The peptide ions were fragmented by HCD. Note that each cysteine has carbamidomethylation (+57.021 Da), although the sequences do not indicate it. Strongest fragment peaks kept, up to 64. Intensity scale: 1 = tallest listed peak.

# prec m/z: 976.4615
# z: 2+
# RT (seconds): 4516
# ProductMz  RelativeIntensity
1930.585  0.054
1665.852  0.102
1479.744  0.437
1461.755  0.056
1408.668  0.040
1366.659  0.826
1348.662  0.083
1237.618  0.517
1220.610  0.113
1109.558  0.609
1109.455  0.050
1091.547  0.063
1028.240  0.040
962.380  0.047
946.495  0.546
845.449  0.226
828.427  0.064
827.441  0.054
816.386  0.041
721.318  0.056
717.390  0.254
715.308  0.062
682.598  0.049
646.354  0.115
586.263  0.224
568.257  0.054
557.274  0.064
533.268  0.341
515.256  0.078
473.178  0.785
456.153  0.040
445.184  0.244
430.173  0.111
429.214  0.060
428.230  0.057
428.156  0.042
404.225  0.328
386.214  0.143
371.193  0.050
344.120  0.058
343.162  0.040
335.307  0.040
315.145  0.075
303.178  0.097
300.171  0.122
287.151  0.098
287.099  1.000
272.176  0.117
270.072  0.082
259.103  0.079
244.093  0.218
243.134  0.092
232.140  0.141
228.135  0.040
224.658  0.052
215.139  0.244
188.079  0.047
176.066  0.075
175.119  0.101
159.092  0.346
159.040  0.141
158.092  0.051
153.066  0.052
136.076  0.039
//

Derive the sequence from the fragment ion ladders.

Precursor: m/z 976.4615; charge: 2+; neutral mass: 1950.908 Da.

y ladder, starting at 19.018 for water plus a proton, read from the C-terminus:
y1 175.119: +156.101 = R
y2 232.140: +57.021 = G
y3 303.178: +71.038 = A
y4 404.225: +101.047 = T
y5 533.268: +129.043 = E
y6 646.354: +113.086 = L/I
y7 717.390: +71.036 = A
y8 845.449: +128.059 = Q
y9 946.495: +101.046 = T
y10 1109.558: +163.063 = Y
y11 1237.618: +128.060 = Q
y12 1366.659: +129.041 = E
y13 1479.744: +113.085 = L/I
What remains between the final y ion and the whole peptide (MH+)? 472.17 = a gap, not read here

The b ions, taken from the N-terminus, build up from a proton (1.007):
b1 159.040: +158.033 = D with the terminal +43.01
b2 287.099: +128.059 = Q
b3 473.178: +186.079 = W
b4 586.263: +113.085 = L/I
b5 715.308: +129.045 = E

Calculated mass 1950.907 Da; matched peptide (carb)-DQWLEQYTQAIETAGR. The masses do not tell L from I, so that choice is not read from the ladders.

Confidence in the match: high, 99%
Explained peaks:
* 136.076 = Y immonium
* 158.092 = y1-NH3
* 159.040 = b1
* 159.092 = W immonium
* 175.119 = y1
* 215.139 = int. LE-CO
* 232.140 = y2
* 243.134 = int. LE
* 259.103 = a2
* 270.072 = b2-NH3
* 272.176 = int. WL-CO
* 287.099 = b2
* 287.151 = int. QW-CO
* 300.171 = int. WL
* 303.178 = y3
* 315.145 = int. QW
* 371.193 = int. LEQ
* 386.214 = y4-H2O
* 404.225 = y4
* 428.230 = int. QWL
* 429.214 = int. WLE
* 445.184 = a3
* 456.153 = b3-NH3
* 473.178 = b3
* 515.256 = y5-H2O
* 533.268 = y5
* 557.274 = int. QWLE
* 568.257 = b4-H2O
* 586.263 = b4
* 646.354 = y6
* 715.308 = b5
* 717.390 = y7
* 827.441 = y8-H2O
* 828.427 = y8-NH3
* 845.449 = y8
* 946.495 = y9
* 1091.547 = y10-H2O
* 1109.558 = y10
* 1237.618 = y11
* 1366.659 = y12
* 1479.744 = y13